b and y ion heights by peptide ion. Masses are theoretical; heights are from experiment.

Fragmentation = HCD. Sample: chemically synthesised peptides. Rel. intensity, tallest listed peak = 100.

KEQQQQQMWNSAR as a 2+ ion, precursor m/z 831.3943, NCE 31
175.119 : 34 = y1+ | 246.156 : 12 = y2+ | 258.145 : 7 = b2+ | 333.188 : 37 = y3+ | 386.203 : 13 = b3+ | 447.231 : 58 = y4+ | 633.310 : 70 = y5+ | 764.351 : 86 = y6+ | 770.379 : 11 = b6+ | 892.409 : 87 = y7+
1020.468 : 100 = y8+ | 1029.478 : 24 = b8+ | 1148.527 : 81 = y9+ | 1276.585 : 64 = y10+ | 1404.644 : 30 = y11+ | 1533.686 : 11 = y12+

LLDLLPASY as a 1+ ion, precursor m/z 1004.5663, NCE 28
182.081 : 1 = y1+ | 227.175 : 6 = b2+ | 269.113 : 9 = y2+ | 340.150 : 3 = y3+ | 342.202 : 48 = b3+ | 437.203 : 100 = y4+ | 455.286 : 58 = b4+ | 550.287 : 9 = y5+ | 568.370 : 16 = b5+ | 663.371 : 1 = y6+
665.423 : 1 = b6+ | 736.460 : 1 = b7+ | 778.398 : 1 = y7+ | 823.492 : 1 = b8+

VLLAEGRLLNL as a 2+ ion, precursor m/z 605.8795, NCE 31
132.102 : 3 = y1+ | 213.160 : 66 = b2+ | 246.145 : 8 = y2+ | 326.244 : 14 = b3+ | 370.227 : 1 = b7++ | 397.281 : 3 = b4+ | 426.769 : 1 = b8++ | 443.261 : 1 = y8++ | 499.803 : 1 = y9++ | 628.414 : 2 = y5+
685.436 : 31 = y6+ | 739.446 : 4 = b7+ | 814.478 : 44 = y7+ | 852.530 : 6 = b8+ | 885.515 : 96 = y8+ | 965.614 : 12 = b9+ | 998.599 : 100 = y9+ | 1079.657 : 3 = b10+ | 1111.683 : 8 = y10+

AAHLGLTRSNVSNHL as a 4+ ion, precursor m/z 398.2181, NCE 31
132.102 : 37 = y1+ | 143.081 : 12 = b2+ | 269.161 : 99 = y2+ | 280.140 : 100 = b3+ | 383.204 : 29 = y3+ | 393.224 : 18 = b4+ | 410.743 : 11 = b8++ | 450.246 : 41 = b5+ | 454.259 : 19 = b9++ | 470.236 : 78 = y4+
483.264 : 31 = y13+++ | 506.943 : 16 = y14+++ | 511.281 : 82 = b10++ | 514.268 : 52 = y9++ | 599.320 : 54 = y11++ | 655.862 : 50 = y12++

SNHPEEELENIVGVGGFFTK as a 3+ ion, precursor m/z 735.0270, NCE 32
147.113 : 5 = y1+ | 248.160 : 8 = y2+ | 339.141 : 7 = b3+ | 378.208 : 1 = y7++ | 395.229 : 13 = y3+ | 412.164 : 2 = b7++ | 456.253 : 2 = y9++ | 468.707 : 5 = b8++ | 533.228 : 11 = b9++ | 542.297 : 4 = y4+
590.249 : 22 = b10++ | 599.319 : 10 = y5+ | 646.791 : 13 = b11++ | 656.340 : 38 = y6+ | 694.279 : 6 = b6+ | 724.836 : 1 = b13++ | 755.401 : 14 = y14++ | 755.409 : 14 = y7+ | 812.430 : 100 = y8+ | 823.322 : 23 = b7+
911.499 : 65 = y9+ | 936.406 : 23 = b8+ | 1001.499 : 2 = y18++ | 1024.583 : 3 = y10+ | 1065.448 : 23 = b9+ | 1138.625 : 4 = y11+ | 1179.491 : 48 = b10+ | 1292.575 : 9 = b11+ | 1448.665 : 1 = b13+

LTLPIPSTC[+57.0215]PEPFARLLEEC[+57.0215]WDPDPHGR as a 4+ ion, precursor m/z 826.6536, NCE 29
175.119 : 4 = y1+ | 185.103 : 1 = y3++ | 215.139 : 24 = b2+ | 232.140 : 7 = y2+ | 233.630 : 18 = y4++ | 328.223 : 4 = b3+ | 339.670 : 44 = y6++ | 369.199 : 2 = y3+ | 397.183 : 6 = y7++ | 425.276 : 18 = b4+
466.252 : 100 = y4+ | 490.223 : 3 = y8++ | 538.360 : 10 = b5+ | 570.238 : 3 = y9++ | 581.279 : 5 = y5+ | 678.332 : 79 = y6+ | 698.999 : 4 = y17+++ | 774.364 : 7 = y19+++ | 793.359 : 12 = y7+ | 861.390 : 2 = y21+++
922.751 : 80 = y23+++ | 960.446 : 4 = y24+++ | 979.438 : 6 = y8+ | 983.523 : 2 = b9+ | 992.797 : 6 = y25+++ | 999.468 : 3 = y16++ | 1030.492 : 3 = y26+++ | 1047.994 : 17 = y17++ | 1161.042 : 28 = y19++ | 1241.057 : 6 = y20++
1291.581 : 4 = y21++ | 1335.097 : 3 = y22++ | 1383.624 : 13 = y23++ | 1419.677 : 2 = b24++

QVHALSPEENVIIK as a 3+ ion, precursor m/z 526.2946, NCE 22
147.113 : 7 = y1+ | 218.619 : 1 = b4++ | 228.134 : 1 = b2+ | 236.678 : 1 = y4++ | 260.197 : 5 = y2+ | 275.161 : 3 = b5++ | 293.700 : 1 = y5++ | 318.677 : 12 = b6++ | 365.193 : 1 = b3+ | 367.203 : 6 = b7++
373.281 : 5 = y3+ | 431.725 : 12 = b8++ | 436.230 : 3 = b4+ | 471.269 : 100 = y8++ | 472.349 : 3 = y4+ | 496.246 : 5 = b9++ | 514.785 : 14 = y9++ | 549.314 : 7 = b5+ | 553.267 : 4 = b10++ | 571.327 : 1 = y10++
586.392 : 7 = y5+ | 602.801 : 5 = b11++ | 636.346 : 22 = b6+ | 659.344 : 2 = b12++ | 675.375 : 1 = y12++ | 715.435 : 13 = y6+ | 715.886 : 1 = b13++ | 724.909 : 1 = y13++ | 844.477 : 5 = y7+ | 862.442 : 1 = b8+
941.530 : 7 = y8+ | 991.484 : 1 = b9+ | 1028.562 : 1 = y9+ | 1105.527 : 1 = b10+ | 1204.596 : 1 = b11+ | 1317.680 : 1 = b12+